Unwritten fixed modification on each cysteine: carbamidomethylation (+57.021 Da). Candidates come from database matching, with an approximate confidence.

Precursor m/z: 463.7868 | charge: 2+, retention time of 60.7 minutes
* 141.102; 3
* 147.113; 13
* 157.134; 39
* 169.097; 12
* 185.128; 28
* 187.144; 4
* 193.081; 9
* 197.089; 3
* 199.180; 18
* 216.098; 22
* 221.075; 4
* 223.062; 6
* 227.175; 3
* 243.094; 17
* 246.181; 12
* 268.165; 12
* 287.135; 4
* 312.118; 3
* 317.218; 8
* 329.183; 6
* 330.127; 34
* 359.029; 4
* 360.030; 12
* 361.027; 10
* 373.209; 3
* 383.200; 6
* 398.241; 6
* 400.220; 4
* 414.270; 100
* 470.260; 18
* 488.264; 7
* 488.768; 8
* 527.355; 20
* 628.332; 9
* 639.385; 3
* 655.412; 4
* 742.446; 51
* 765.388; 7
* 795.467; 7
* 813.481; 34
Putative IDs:
1. IASQIPAVK - 99%
Calculated mass: 925.5597 Da | Intensity explained: 67% | Backbone bonds with an ion: 8 of 8 | From protein: Type I restriction enzyme endonuclease subunit (hsdR, Q6MH63) | Taxon: Bdellovibrio bacteriovorus | Precursor neutral mass: 925.559 Da
Explained peaks: 141.102 (internal PA-28); 147.113 (y1); 157.134 (a2); 169.097 (internal PA); 185.128 (b2); 216.098 (internal SQ); 246.181 (y2); 268.165 (internal PAV); 287.135 (internal ASQ); 317.218 (y3); 329.183 (internal SQI); 398.241 (y8-18(2+)); 400.220 (b4); 414.270 (y4); 527.355 (y5); 655.412 (y6); 742.446 (y7); 795.467 (y8-18); 813.481 (y8)
Another precursor seems to contribute: LLTSPLHSAPPEK, 3+, precursor 463.93. Ions: 227.175 (b2); 373.209 (y3); 470.260 (y4); 628.332 (y6); 765.388 (y7)

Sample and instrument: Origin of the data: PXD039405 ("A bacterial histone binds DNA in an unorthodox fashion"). Sample details: organism: Bdellovibrio bacteriovorus; material: cells; extract: whole cell extract; method: Q Exactive, HCD, 120 min gradient. Digestion enzyme: trypsin. Fragmentation mode: HCD.